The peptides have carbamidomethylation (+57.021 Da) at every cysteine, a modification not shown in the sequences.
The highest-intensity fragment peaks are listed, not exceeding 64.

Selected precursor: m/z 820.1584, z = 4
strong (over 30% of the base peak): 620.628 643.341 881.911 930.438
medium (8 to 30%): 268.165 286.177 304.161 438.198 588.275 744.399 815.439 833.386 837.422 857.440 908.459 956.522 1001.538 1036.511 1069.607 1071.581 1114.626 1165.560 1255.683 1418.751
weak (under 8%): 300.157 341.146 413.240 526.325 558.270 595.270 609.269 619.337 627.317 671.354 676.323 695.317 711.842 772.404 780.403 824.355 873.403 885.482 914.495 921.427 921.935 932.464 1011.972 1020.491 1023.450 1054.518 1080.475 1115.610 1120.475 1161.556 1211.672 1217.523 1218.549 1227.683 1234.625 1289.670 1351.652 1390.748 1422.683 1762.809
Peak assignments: y2 at 304.161, y5 at 643.341, y6 at 780.403, y7 at 837.422, y8 at 908.459, y9 at 1036.511, y10 at 1165.560, y11 at 1351.652, y11 2+ at 676.323, y12 at 1422.683, y12 2+ at 711.842, y15 2+ at 833.386, y16 at 1762.809, y16 2+ at 881.911, y16 3+ at 588.275, y17 2+ at 930.438, y17 3+ at 620.628, y18 2+ at 1011.972, y20 2+ at 1161.556, b3 at 286.177, b9 at 956.522, b10 at 1069.607, b11 at 1255.683, b12 at 1418.751, y16-NH3 2+ at 873.403, y17-H2O 2+ at 921.427, b3-H2O at 268.165, a11 at 1227.683, a12 at 1390.748, PGAD internal at 341.146, PPGAD internal at 438.198, y17-H2O 2+ isotope at 921.935
Best match: ALTLGYTHVLWYPPGADAWEQAGHPLEER 99%
Formula: C152H217N39O43; Theoretical neutral mass: 3276.5992 Da; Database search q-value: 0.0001; Neutral mass: 3276.604 Da; Order taken from the database: A1-T3, L4-V9, G15-D17, P25-E27, E28-R29

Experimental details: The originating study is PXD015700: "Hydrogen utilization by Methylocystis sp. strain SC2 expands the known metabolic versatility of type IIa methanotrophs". The sample originates from Methylocystis hydrogenophila. Recorded for this sample: strain: SC2; material: cells. The enzyme used for digestion was trypsin. Data acquired on Q Exactive.